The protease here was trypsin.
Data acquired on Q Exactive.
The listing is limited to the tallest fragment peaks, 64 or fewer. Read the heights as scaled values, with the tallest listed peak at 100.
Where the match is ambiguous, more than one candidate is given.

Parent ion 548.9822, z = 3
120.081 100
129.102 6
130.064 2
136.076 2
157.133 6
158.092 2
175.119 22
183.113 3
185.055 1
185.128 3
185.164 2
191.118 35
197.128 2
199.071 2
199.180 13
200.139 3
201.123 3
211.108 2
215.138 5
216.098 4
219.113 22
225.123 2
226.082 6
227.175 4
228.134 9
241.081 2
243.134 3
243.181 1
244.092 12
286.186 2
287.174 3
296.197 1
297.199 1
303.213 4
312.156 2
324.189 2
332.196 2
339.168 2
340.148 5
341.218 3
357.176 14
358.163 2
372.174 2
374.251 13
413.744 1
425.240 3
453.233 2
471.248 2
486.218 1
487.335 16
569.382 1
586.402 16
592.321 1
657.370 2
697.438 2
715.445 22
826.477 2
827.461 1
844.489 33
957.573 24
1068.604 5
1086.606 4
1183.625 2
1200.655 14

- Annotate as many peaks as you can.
  y1 (175.119), y2 (303.213), y3 (374.251), y4 (487.335), y5 (586.402), y6 (715.445), y7 (844.489), y8 (957.573), y9 (1086.606), y10 (1200.655), y11^2 (657.370), b2 (219.113), b3 (332.196), y1-NH3 (158.092), y2-NH3 (286.186), y5-NH3 (569.382), y6-H2O (697.438), y7-H2O (826.477), y7-NH3 (827.461), y7-H2O^2 (413.744), y9-H2O (1068.604), y10-NH3 (1183.625), y10-NH3^2 (592.321), a2 (191.118), int(AI-CO) (157.133), int(AI) (185.128), int(II-CO) (199.180), int(AK) (200.139), int(EL-CO) (215.138), int(NE-CO) (216.098), int(EL-H2O) (225.123), int(NE-H2O) (226.082), int(II) (227.175), int(IN) (228.134), int(EL) (243.134), int(NE) (244.092), int(INE-H2O) (339.168), int(EEV-H2O) (340.148), int(IIN) (341.218), int(INE) (357.176), int(EEV) (358.163), int(ELE) (372.174), int(LEEV) (471.248), int(NELE) (486.218), imm F (120.081)

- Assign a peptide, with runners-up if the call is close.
  * FAIINELEEVIAKR (confidence 99%)

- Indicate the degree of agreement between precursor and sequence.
  That is an error of +0.1 ppm, since the calculated m/z is 548.9822.

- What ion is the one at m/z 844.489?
  At m/z 844.489 the ion is y7, which denotes the last 7 residues (EEVIAKR), charge 1+.

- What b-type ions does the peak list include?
  b2 and b3.

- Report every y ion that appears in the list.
  y1, y2, y3, y4, y5, y6, y7, y8, y9, y10 and y11.